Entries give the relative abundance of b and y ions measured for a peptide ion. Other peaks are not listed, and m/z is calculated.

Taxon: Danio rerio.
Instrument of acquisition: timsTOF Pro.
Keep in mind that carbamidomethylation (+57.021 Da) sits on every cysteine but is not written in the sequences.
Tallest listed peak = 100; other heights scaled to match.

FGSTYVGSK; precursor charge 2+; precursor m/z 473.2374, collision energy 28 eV
205.10|61 (b2)
234.14|13 (y2)
291.17|8 (y3)
292.13|40 (b3)
390.23|77 (y4)
553.30|100 (y5)
556.24|15 (b5)
654.35|22 (y6)
741.38|59 (y7)
798.40|90 (y8)

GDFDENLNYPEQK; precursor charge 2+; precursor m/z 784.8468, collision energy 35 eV
275.17|44 (y2)
320.12|49 (b3)
435.15|34 (b4)
501.27|100 (y4)
564.19|26 (b5)
664.33|38 (y5)
678.24|25 (b6)
778.37|29 (y6)
791.32|15 (b7)
891.46|43 (y7)
905.36|22 (b8)
1005.50|11 (y8)
1068.43|24 (b9)
1249.57|14 (y10)

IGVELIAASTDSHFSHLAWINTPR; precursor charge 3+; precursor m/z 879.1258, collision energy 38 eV
512.31|92 (b5)
625.39|100 (b6)
696.43|55 (b7)
764.89|68 (b15^2+)
767.47|15 (b8)
857.46|14 (y7)
891.44|58 (y15^2+)
925.48|85 (b18^2+)
934.96|51 (y16^2+)
970.47|38 (y17^2+)
1005.99|48 (y18^2+)
1062.53|74 (y19^2+)
1119.08|42 (y20^2+)
1183.60|15 (y21^2+)
1194.64|17 (y10)
1261.64|38 (y23^2+)
1341.71|14 (y11)

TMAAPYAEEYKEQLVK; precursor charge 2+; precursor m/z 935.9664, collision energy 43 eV
233.10|37 (b2)
246.18|23 (y2)
304.13|100 (b3)
359.27|22 (y3)
375.17|46 (b4)
472.22|31 (b5)
487.32|13 (y4)
616.37|19 (y5)
635.29|21 (b6)
706.32|11 (b7)
744.46|13 (y6)
835.37|13 (b8)
907.52|21 (y7)
964.41|10 (b9)
1036.57|15 (y8)
1165.61|4 (y9)
1236.65|26 (y10)
1496.76|4 (y12)

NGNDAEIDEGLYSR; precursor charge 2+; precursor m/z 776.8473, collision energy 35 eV
262.15|9 (y2)
286.11|45 (b3)
401.14|61 (b4)
425.21|52 (y3)
472.18|22 (b5)
538.30|19 (y4)
595.32|100 (y5)
601.22|84 (b6)
714.31|14 (b7)
724.36|33 (y6)
829.33|15 (b8)
839.39|94 (y7)
952.47|37 (y8)
958.37|7 (b9)
1015.40|9 (b10)
1081.52|16 (y9)
1128.48|8 (b11)
1152.55|25 (y10)
1267.58|18 (y11)
1381.62|9 (y12)

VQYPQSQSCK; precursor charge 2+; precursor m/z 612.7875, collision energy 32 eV
228.13|100 (b2)
307.14|43 (y2)
391.20|58 (b3)
394.18|26 (y3)
522.23|8 (y4)
609.27|38 (y5)
737.32|52 (y6)
834.38|40 (y7)
997.44|9 (y8)
1125.50|19 (y9)